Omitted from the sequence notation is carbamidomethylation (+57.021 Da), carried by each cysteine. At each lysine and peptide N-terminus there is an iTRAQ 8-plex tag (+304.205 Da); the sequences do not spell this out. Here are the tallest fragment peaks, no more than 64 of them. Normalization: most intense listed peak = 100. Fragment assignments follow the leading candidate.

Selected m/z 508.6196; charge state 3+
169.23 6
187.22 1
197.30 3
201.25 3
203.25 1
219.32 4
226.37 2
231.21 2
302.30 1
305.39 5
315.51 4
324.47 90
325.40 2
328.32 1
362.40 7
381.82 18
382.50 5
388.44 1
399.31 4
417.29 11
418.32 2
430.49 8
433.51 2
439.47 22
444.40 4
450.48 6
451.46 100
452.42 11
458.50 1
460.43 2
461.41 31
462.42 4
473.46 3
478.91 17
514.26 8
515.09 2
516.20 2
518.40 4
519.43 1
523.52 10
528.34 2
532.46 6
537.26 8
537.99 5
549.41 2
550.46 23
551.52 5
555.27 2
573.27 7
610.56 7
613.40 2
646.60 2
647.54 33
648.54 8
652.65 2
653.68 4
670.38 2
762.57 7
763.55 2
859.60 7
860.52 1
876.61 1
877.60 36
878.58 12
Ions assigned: 451.46 [y1 +K], 550.46 [y2 +V], 647.54 [y3 +P], 877.60 [y5 +DD], 362.40 [b1 +G], 461.41 [b2 +V], 518.40 [b3 +G], 324.47 [b4++ +E], 537.26 [b8++], 523.52 [y7-H2O++], 478.91 [b7-H2O++], 381.82 [y4++ or b5++], 439.47 [y5++ or b6++], 452.42 [y1 M+1], 462.42 [b2 M+1], 519.43 [b3 M+1], 551.52 [y2 M+1], 648.54 [y3 M+1], 878.58 [y5 M+1]
Best hit: GVGEDDPVK
Confidence: almost certain
Next best: none
Modified residues: only the fixed ones
Monoisotopic mass: 1522.8452 Da
Matched intensity: 73%
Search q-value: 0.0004
Protein match: Inhibitor of Bruton tyrosine kinase (Ibtk, A0A8I5ZUJ7)

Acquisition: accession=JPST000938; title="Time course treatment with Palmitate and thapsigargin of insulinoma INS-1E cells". The sample was obtained from Rattus rattus. Cleaved with trypsin. The measurements used LTQ Orbitrap Velos as the mass spectrometer and CID for fragmentation. Fragment tolerance: 0.5 m/z.